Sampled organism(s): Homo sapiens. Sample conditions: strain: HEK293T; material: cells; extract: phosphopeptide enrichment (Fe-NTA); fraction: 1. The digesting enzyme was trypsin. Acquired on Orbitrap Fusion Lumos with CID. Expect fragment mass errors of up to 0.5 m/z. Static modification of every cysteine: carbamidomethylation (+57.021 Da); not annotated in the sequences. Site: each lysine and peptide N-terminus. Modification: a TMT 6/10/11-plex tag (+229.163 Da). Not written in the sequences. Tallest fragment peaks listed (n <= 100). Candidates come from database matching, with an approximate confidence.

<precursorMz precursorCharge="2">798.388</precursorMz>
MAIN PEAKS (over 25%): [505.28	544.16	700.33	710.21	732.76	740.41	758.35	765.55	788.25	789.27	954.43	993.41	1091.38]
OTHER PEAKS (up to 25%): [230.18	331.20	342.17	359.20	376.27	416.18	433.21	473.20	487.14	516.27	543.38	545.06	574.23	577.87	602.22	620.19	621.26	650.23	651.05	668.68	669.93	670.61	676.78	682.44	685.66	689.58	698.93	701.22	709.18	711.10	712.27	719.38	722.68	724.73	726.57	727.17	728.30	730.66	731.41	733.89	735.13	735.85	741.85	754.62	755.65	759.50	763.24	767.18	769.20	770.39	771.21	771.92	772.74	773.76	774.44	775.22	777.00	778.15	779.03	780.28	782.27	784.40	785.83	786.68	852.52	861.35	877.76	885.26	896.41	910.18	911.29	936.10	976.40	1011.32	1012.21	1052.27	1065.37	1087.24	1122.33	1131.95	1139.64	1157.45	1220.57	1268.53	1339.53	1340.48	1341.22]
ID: EGQPS(ph)PADEK
P(correct): 99%
Close rivals: none found
Mods: phosphorylation on S5
Chemical formula: C59[13C]8H109N14[15N]2O26P
Calculated monoisotopic mass: 1594.7646 Da
Explained intensity: 45%
Backbone bonds with an ion: 7 of 9
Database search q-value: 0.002
From protein: Vacuolar protein sorting-associated protein 4B (VPS4B, O75351)
Location: 89-98
Protein's organism: Homo sapiens
Fragment assignments: 544.16 b(3) | 505.28 y(2) | 954.43 y(7)-H3PO4 | 788.25 y(5) | 710.21 b(5)-H3PO4 | 993.41 b(8)-H3PO4 | 1091.38 b(8) | 1052.27 y(7) | 516.27 a(3) | 780.28 a(5) | 376.27 y(1) | 1139.64 y(9)-H3PO4 | 359.20 b(1) | 620.19 y(3) | 416.18 b(2) | 1122.33 b(9)-H3PO4 | 545.06 b(3)+i | 976.40 b(7) | 621.26 y(3)+i | 331.20 a(1) | 711.10 b(5)-H3PO4+i | 602.22 y(3)-H2O